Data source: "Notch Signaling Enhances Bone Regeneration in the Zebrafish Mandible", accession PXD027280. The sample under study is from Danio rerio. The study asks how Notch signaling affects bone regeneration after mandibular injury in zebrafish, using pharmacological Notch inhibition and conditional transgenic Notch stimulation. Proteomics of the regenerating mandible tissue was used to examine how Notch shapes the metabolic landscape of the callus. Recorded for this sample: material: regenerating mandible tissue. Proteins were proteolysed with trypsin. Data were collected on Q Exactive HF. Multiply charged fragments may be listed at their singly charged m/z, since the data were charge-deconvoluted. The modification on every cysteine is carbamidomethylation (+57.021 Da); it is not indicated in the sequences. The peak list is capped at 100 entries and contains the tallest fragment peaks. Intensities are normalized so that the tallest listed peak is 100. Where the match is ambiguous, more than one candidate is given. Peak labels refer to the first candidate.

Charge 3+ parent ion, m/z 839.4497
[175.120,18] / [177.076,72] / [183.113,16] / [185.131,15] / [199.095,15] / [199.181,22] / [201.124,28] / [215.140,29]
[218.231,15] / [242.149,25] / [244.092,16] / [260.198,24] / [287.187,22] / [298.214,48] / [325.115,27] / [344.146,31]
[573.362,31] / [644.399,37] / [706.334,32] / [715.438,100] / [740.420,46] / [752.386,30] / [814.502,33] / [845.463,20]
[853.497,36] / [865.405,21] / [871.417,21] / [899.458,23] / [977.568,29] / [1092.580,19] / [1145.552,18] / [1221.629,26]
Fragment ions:
y2+	260.198
y5+	573.362
y5++	287.187
y6+	644.399
y7+	715.438
y8+	814.502
y9+	977.568
y10+	1092.580
y11+	1221.629
b2+	185.131
b3+	298.214
b7+	740.420
b8+	853.497
internal-VAA	242.149
internal-DDI	344.146
Likeliest peptide: IAIIVDDIIDDVEDYVAAAEILK [99%]
Modified residues: none; Formula: C114H186N24O39; Calculated mass: 2515.3309 Da; Error: -1.4 ppm; Explained intensity: 55%; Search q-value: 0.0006; Species: Danio rerio; Measured neutral mass: 2515.327 Da; Residues whose order the peaks leave open: I1-A2, I4-D7, I9-V12, A19-I21, L22-K23